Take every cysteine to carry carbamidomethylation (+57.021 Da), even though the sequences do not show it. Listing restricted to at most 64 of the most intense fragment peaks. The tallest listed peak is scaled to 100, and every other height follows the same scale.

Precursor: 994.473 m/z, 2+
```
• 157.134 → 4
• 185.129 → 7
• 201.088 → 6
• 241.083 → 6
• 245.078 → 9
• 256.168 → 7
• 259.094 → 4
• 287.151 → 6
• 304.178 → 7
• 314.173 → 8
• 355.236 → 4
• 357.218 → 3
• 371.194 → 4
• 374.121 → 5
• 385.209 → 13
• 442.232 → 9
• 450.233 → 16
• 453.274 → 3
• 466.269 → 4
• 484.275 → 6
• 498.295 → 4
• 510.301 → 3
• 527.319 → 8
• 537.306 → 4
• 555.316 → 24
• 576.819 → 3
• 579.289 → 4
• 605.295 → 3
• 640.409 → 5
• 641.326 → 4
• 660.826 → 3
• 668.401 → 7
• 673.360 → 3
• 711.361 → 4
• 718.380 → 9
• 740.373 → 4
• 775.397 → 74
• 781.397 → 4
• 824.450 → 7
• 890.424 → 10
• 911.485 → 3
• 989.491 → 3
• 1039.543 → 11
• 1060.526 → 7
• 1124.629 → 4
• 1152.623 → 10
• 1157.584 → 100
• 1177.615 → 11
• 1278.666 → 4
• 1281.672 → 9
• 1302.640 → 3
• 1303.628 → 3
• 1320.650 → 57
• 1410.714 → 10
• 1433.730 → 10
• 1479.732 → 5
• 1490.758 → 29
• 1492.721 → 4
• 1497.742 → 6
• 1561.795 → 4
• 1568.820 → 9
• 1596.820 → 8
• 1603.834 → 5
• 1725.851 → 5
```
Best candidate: FRPFYLSQLEESVEED
Probability: 0.99
Modifications: none
Calculated mass: 1986.9211 Da
Share of listed intensity explained: 20%
Cleavages seen: 11 of 15
From protein: Receptor-interacting serine/threonine-protein kinase 1 (RIPK1, Q13546)
Residues: 285-300
Organism: Homo sapiens
Neutral mass: 1986.931 Da
Peptide ends: one end was not made by the enzyme
What each peak is:
- b8, 1039.543
- b9, 1152.623
- b11, 1410.714
- y2-H2O, 245.078
- b10, 1281.672
- a13, 1568.820
- b13, 1596.820
- b6, 824.450
- b2, 304.178
- b12, 1497.742
- b2-NH3, 287.151
- b12-H2O, 1479.732
- y3-H2O, 374.121
- b14, 1725.851
- b12-H2O++, 740.373
- b5, 711.361
- b10++, 641.326
- a9, 1124.629
- b7, 911.485
- b9++, 576.819

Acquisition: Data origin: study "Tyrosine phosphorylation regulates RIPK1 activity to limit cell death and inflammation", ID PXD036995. The sample was sourced from Homo sapiens. Digestion protease: trypsin. Fragmentation: HCD; instrument: Orbitrap Fusion.